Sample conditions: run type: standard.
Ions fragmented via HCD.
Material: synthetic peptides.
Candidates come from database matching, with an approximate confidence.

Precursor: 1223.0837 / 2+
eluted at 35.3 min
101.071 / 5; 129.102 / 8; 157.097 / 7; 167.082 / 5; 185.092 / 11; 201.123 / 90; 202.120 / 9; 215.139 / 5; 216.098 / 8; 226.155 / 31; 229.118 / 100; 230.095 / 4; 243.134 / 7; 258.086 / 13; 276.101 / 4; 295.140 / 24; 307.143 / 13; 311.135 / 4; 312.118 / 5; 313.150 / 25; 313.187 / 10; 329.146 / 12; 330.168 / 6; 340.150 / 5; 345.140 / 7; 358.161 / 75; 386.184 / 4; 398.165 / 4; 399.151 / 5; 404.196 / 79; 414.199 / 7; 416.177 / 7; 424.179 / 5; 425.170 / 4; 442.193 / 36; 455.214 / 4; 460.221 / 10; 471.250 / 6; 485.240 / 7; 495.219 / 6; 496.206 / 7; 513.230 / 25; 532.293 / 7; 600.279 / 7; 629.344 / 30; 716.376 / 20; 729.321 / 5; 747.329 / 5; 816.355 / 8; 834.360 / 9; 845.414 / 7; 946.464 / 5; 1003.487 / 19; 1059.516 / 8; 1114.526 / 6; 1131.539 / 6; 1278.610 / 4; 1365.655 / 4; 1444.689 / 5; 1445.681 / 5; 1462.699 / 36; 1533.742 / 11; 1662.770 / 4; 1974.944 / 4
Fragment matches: {"307.143": "y2 +C[Carbamidomethyl]K", "404.196": "y3 +P", "532.293": "y4 +K", "629.344": "y5 +P", "716.376": "y6 +S", "845.414": "y7 +E", "946.464": "y8 +T", "1003.487": "y9 +G", "1131.539": "y10 +Q", "1278.610": "y11 +F", "1365.655": "y12 +S", "1462.699": "y13 +P", "1533.742": "y14 +A", "1662.770": "y15 +E", "1974.944": "y18 +PSQ", "229.118": "b2 +DL", "358.161": "b3 +E", "471.250": "b4 +L", "129.102": "y1-H2O", "386.184": "y3-H2O", "1114.526": "y10-NH3", "1444.689": "y13-H2O", "1445.681": "y13-NH3", "340.150": "b3-H2O", "201.123": "a2", "330.168": "a3", "157.097": "PS-CO internal", "167.082": "PS-H2O internal", "185.092": "PS internal", "215.139": "LE-CO internal", "216.098": "SQ internal", "226.155": "PK internal", "243.134": "LE internal", "295.140": "PSQ-H2O internal", "311.135": "QEA-H2O internal", "313.150": "PSQ internal", "313.187": "SPK internal", "329.146": "QEA internal", "345.140": "SQE internal", "416.177": "SQEA internal", "442.193": "PSQE internal", "460.221": "PSFQ internal", "513.230": "PSQEA internal", "101.071": "Q immonium"}
Assignment: DLELPSQEAPSFQGTESPKPC[Carbamidomethyl]K
ID confidence: 0.99
Lower-ranked matches: n/a
PTMs: carbamidomethylation on C21; Molecular formula: C105H165N27O38S; Calculated mass: 2444.1530 Da; Matched intensity: 86%; Observed mass: 2444.153 Da; Residues whose order the peaks leave open: D1-L2, P5-Q7, C21-K22